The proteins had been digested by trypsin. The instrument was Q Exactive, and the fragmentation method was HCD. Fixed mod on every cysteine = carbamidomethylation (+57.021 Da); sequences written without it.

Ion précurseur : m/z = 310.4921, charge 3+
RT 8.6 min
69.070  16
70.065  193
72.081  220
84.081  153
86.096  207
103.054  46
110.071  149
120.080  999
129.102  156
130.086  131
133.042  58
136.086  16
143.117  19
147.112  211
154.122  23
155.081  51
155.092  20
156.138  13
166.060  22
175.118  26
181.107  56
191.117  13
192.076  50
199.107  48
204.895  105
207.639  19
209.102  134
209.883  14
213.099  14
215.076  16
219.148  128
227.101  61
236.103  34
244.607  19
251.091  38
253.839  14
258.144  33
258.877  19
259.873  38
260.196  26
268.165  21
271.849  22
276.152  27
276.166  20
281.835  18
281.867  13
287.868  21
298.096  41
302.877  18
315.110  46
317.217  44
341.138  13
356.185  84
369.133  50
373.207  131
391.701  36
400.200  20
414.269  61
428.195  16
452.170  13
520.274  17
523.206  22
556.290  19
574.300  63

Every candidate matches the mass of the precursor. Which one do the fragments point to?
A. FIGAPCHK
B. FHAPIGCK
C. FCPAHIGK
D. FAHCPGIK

FAHCPGIK, option D. Matched fragment ions of the b and y series: 2 for A, 3 for B, 3 for C and 8 for D.

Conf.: very high
Peaks accounted for: [(147.112, "y1"), (260.196, "y2"), (317.217, "y3"), (414.269, "y4"), (207.639, "y4^2+"), (574.300, "y5"), (356.185, "y6^2+"), (391.701, "y7^2+"), (129.102, "y1-18"), (130.086, "y1-17"), (191.117, "a2"), (155.081, "internal-PG"), (181.107, "internal-AH-28"), (209.102, "internal-AH"), (268.165, "internal-PGI"), (298.096, "internal-HC"), (315.110, "internal-CPG"), (369.133, "internal-AHC"), (428.195, "internal-CPGI"), (452.170, "internal-HCPG"), (70.065, "Imm-P"), (84.081, "Imm-K-17"), (86.096, "Imm-L/I"), (110.071, "Imm-H"), (120.080, "Imm-F"), (133.042, "Imm-C(cam)")]